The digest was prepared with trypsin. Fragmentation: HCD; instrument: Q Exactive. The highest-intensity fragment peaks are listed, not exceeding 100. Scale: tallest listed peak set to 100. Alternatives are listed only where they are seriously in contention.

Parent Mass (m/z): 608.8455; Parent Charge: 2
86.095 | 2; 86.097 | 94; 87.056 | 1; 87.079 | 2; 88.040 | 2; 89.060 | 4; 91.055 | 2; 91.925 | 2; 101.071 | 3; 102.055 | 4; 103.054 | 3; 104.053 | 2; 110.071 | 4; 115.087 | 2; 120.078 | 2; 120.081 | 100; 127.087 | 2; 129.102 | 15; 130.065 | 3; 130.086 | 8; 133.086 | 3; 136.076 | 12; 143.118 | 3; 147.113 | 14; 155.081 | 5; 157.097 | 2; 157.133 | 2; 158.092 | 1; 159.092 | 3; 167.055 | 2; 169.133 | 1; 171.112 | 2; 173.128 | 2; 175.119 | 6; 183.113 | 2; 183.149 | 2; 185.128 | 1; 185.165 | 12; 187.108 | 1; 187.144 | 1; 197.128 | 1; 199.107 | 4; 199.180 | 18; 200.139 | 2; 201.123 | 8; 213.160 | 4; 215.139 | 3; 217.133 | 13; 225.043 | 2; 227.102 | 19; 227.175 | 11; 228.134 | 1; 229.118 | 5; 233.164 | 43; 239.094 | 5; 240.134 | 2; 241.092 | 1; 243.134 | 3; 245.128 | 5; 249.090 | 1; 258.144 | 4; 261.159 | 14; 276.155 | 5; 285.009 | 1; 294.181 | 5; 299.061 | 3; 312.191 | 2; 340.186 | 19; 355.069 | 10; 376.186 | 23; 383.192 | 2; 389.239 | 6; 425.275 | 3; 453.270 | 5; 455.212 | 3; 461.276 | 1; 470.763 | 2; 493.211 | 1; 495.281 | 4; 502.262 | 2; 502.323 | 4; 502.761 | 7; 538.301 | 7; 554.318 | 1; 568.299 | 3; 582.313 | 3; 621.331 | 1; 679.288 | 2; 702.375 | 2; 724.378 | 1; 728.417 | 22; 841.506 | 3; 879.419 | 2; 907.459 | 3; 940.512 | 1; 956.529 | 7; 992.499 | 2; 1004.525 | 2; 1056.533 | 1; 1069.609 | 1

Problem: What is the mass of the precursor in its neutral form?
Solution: 1215.676 Da, the result of (m/z minus 1.00728) times 2.

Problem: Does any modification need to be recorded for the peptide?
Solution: None to report.

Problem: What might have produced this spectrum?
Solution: FLDIPEIIEK
Est. probability: 0.99

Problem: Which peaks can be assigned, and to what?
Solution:
ion	m/z
immonium L/I	86.10
immonium D	88.04
immonium E	102.06
immonium F	120.08
y1-H2O	129.10
y1-NH3	130.09
y1	147.11
int(PE-CO)	199.11
int(II-CO)	199.18
int(LD-CO)	201.12
int(EI-CO)	215.14
int(PE)	227.10
int(II)	227.18
int(LD)	229.12
a2	233.16
int(EI)	243.13
y2-H2O	258.14
b2	261.16
y2	276.16
int(IPE)	340.19
b3	376.19
y3	389.24
int(IPEI)	453.27
int(DIPE)	455.21
y4	502.32
int(PEIIE)	582.31
y6	728.42
y7	841.51
y8	956.53
y9	1069.61

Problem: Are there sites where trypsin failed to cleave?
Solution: There are none.

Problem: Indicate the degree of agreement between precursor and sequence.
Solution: Calculation gives m/z 608.8448, hence an error of +1.1 ppm.

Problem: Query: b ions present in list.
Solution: b2 and b3.

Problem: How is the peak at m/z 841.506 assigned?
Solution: The peak at m/z 841.506 belongs to y7, i.e. the last 7 residues (IPEIIEK), charge 1+.